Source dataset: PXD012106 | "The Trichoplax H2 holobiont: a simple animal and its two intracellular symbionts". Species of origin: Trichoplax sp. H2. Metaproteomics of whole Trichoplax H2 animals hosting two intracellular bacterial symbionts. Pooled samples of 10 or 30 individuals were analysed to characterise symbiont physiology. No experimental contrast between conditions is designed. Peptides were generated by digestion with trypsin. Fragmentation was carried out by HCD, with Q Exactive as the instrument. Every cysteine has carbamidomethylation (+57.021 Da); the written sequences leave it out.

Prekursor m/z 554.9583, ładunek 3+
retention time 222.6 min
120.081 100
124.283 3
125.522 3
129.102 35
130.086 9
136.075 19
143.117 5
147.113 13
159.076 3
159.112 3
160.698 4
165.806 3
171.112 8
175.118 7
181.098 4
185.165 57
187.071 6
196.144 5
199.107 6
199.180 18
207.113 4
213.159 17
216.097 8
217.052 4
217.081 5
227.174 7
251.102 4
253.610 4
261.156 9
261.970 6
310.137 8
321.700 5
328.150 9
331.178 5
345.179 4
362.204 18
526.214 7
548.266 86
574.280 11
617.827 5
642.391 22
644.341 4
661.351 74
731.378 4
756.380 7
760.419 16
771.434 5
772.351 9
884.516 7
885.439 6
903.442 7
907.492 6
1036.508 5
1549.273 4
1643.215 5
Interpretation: VISEPTEFVLGETNK (confidence 0.99)
Mods: none
Elemental formula: C74H119N17O26
Calculated mass: 1661.8512 Da
Share of listed intensity explained: 75%
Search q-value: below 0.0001
Source protein: Elongation factor 1-gamma (TRIADDRAFT_63207, B3RJK0)
Position in protein: 31-45
Precursor neutral mass: 1661.853 Da
Peak annotations: 120.081 F immonium, 129.102 y1-H2O, 130.086 y1-NH3, 143.117 int. LG-CO, 147.113 y1, 159.076 int. GE-CO, 171.112 int. LG, 181.098 int. PT-H2O, 185.165 a2, 187.071 int. GE, 199.107 int. PT, 213.159 b2, 216.097 int. TN, 217.081 int. SE, 261.156 y2, 310.137 int. EPT-H2O, 328.150 int. EPT, 331.178 y6++, 345.179 y3-NH3, 362.204 y3, 548.266 y5, 617.827 y11++, 661.351 y6, 756.380 b7, 760.419 y7, 885.439 b8-H2O, 903.442 b8, 907.492 y8